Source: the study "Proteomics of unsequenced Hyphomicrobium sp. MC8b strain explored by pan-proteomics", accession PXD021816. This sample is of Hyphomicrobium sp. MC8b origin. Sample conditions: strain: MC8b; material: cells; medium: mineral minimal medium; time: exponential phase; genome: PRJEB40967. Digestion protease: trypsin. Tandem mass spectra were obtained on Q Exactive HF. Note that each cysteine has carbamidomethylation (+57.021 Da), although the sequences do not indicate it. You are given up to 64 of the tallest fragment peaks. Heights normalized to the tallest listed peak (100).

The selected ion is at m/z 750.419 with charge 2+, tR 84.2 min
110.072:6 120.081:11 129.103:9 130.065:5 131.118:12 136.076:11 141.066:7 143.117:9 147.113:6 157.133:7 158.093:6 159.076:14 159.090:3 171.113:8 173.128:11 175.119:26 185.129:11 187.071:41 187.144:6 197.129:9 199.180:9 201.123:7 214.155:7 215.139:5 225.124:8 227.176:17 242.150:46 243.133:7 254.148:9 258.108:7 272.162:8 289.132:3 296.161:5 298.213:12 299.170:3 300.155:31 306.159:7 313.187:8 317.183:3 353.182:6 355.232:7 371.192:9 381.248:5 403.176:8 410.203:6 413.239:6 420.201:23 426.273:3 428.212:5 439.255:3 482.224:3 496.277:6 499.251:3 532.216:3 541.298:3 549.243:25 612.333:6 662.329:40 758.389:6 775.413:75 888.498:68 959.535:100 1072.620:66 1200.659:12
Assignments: y1 +R (175.119), y2 +M (306.159), y3 +N (420.201), y4 +E (549.243), y5 +I (662.329), y6 +L (775.413), y7 +I (888.498), y8 +A (959.535), y9 +L (1072.620), b2 +GE (187.071), b3 +L (300.155), b4 +Q (428.212), b5 +L (541.298), b6 +A (612.333), y1-NH3 (158.093), y2-NH3 (289.132), y3-NH3 (403.176), y4-NH3 (532.216), y6-NH3 (758.389), b4-H2O (410.203), a2 (159.076), a3 (272.162), internal-LA-CO (157.133), internal-LA (185.129), internal-IL-CO (199.180), internal-LQ-CO (214.155), internal-EL-CO (215.139), internal-EL-H2O (225.124), internal-IL (227.176), internal-LQ (242.150), internal-EL (243.133), internal-LAI (298.213), internal-QLA (313.187), internal-ELQ-H2O (353.182), internal-LQL (355.232), internal-ELQ (371.192), internal-LQLA (426.273)
Candidate peptides:
1) GELQLAILIENMR, 0.99
Modified residues: none
Intensity explained: 80%
Cleavages seen: 11 of 12
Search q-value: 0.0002